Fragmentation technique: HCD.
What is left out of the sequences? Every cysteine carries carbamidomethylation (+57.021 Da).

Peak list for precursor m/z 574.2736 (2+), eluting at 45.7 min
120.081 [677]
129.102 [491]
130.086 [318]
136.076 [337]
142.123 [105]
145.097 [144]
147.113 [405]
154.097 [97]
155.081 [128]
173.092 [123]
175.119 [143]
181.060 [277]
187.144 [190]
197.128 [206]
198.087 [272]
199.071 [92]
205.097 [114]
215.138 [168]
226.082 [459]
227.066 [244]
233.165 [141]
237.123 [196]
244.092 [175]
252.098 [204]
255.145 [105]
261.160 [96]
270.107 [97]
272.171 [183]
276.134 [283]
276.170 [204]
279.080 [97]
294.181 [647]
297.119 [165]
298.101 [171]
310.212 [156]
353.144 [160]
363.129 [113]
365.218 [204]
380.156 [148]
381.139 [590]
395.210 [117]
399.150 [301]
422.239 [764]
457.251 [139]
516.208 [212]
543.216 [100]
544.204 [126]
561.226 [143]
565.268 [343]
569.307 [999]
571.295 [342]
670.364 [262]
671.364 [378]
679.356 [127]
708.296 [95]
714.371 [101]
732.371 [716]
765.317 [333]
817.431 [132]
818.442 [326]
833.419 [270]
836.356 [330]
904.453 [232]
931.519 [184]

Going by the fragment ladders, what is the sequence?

Taking the precursor at m/z 574.2736 with its charge of 2+, we get a neutral mass of 1146.533 Da.

y series, read from the C-terminus, beginning at water plus a proton (19.018):
y1 147.113: +128.095 = K
y2 294.181: +147.068 = F
y3 365.218: +71.037 = A
y4 422.239: +57.021 = G
y5 569.307: +147.068 = F
y6 732.371: +163.064 = Y
y7 833.419: +101.048 = T
y8 904.453: +71.034 = A
Last y ion to MH+: 243.09 = a gap, perhaps D + Q, or E + N, or G + W

Sequence with mass gaps: {243.09}ATYFGAFK.

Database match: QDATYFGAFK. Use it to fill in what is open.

The gap of 243.09 is QD, calculated 243.086.
Total: 1146.535 Da calculated, 1146.533 Da from the precursor.

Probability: 0.99
Fragment annotation: 569.31 y5, 422.24 y4, 732.37 y6, 120.08 F immonium, 294.18 y2, 129.10 y1-H2O, 226.08 b2-H2O, 147.11 y1, 565.27 parent-H2O(2+), 136.08 Y immonium, 765.32 b7-H2O, 836.36 b8-H2O, 130.09 y1-NH3, 399.15 b4-NH3, 276.13 int. FGA, 833.42 y7, 227.07 b2-NH3, 904.45 y8, 365.22 y3, 276.17 y2-H2O, 244.09 b2, 298.10 b3-NH3, 297.12 b3-H2O, 145.10 int. AT-CO, 561.23 b5-H2O, 155.08 int. AT-H2O, 173.09 int. AT, 205.10 int. FG, 708.30 b6-H2O